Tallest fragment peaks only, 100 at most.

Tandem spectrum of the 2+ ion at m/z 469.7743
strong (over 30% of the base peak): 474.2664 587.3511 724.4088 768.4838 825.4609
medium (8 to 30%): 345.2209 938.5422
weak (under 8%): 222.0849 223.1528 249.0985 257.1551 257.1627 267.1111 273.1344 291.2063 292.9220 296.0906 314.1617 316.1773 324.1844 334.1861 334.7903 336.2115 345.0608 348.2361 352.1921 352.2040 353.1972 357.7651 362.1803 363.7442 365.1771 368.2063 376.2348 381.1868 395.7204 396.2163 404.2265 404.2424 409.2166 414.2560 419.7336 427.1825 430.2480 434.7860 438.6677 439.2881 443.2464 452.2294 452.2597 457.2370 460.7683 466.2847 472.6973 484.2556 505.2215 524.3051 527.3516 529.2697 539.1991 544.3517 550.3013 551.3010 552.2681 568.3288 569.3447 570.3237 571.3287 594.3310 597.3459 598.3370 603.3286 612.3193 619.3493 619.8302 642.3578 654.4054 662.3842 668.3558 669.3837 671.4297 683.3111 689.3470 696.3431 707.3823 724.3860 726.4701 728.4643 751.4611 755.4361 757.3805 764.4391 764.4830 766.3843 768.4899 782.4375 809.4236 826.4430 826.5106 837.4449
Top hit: LTHLEAVR
P(correct): 99%
Formula: C41H71N13O12
Precursor mass error: -0.5 ppm
Intensity explained: 57%
Bond coverage: 6 of 7
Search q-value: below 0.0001
Protein match: Deoxyguanosinetriphosphate triphosphohydrolase-like protein (CCNA_02087, B8GX62)
Location: 252-259
Residues whose order the peaks leave open: A6-V7
Peak labels: 724.41 -> y6, 587.35 -> y5, 474.27 -> y4, 825.46 -> y7, 938.54 -> p, 345.22 -> y3, 460.77 -> p-H2O++, 334.19 -> b3-H2O, 404.23 -> y7-H2O++, 257.16 -> y2-NH3, 764.44 -> b7, 324.18 -> b6-H2O++, 594.33 -> b5, 707.38 -> y6-NH3, 569.34 -> y5-H2O, 570.32 -> y5-NH3, 352.19 -> b3, 457.24 -> y4-NH3

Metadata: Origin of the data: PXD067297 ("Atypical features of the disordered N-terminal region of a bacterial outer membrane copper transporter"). Biological source: Caulobacter vibrioides NA1000. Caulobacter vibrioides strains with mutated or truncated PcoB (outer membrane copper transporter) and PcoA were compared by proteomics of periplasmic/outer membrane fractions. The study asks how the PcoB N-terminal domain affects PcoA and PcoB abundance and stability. The sample was digested using trypsin. The data come from timsTOF Pro.